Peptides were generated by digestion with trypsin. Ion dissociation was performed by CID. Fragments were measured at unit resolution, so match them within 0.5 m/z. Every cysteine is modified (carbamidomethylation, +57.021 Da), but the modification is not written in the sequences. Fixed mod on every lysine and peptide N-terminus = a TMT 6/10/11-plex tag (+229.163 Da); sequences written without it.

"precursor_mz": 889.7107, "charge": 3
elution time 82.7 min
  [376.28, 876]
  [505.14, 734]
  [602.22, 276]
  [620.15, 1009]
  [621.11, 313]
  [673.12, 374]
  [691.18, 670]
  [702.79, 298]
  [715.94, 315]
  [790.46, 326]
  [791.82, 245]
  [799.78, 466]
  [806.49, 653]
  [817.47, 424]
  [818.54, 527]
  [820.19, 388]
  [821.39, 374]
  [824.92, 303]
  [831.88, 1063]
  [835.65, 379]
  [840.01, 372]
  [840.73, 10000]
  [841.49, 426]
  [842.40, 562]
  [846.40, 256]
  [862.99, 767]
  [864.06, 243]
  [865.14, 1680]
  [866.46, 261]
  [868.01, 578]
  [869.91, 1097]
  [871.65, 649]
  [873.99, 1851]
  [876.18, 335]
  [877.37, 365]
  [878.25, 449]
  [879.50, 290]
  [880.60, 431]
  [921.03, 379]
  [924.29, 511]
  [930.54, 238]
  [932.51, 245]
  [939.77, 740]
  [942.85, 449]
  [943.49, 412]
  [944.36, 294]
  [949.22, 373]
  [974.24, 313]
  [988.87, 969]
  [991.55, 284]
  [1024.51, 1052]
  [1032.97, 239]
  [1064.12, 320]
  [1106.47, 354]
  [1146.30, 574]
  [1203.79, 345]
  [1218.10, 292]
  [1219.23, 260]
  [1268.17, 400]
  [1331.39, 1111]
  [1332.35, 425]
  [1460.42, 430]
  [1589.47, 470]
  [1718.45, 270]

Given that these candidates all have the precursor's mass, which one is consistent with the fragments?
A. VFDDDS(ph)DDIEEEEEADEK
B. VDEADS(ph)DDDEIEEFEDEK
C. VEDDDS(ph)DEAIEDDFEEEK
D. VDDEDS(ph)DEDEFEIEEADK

A. Count the b and y ions that match: 15 for A, 4 for B, 4 for C and 5 for D.

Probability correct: 0.99
Peak labels: 376.28 [y1 +K] | 505.14 [y2 +E] | 620.15 [y3 +D] | 691.18 [y4 +A] | 820.19 [y5 +E] | 949.22 [y6 +E] | 840.73 [y12^2+] | 1331.39 [b9] | 1460.42 [b10 +E] | 1589.47 [b11 +E] | 1718.45 [b12 +E] | 988.87 [b14^2+ +EE] | 1024.51 [b15^2+ +A] | 1146.30 [b17^2+ +DE] | 602.22 [y3-H2O] | 939.77 [b14-H3PO4^2+] | 1032.97 [b16-H3PO4^2+] | 621.11 [y3 13C] | 1332.35 [b9 13C]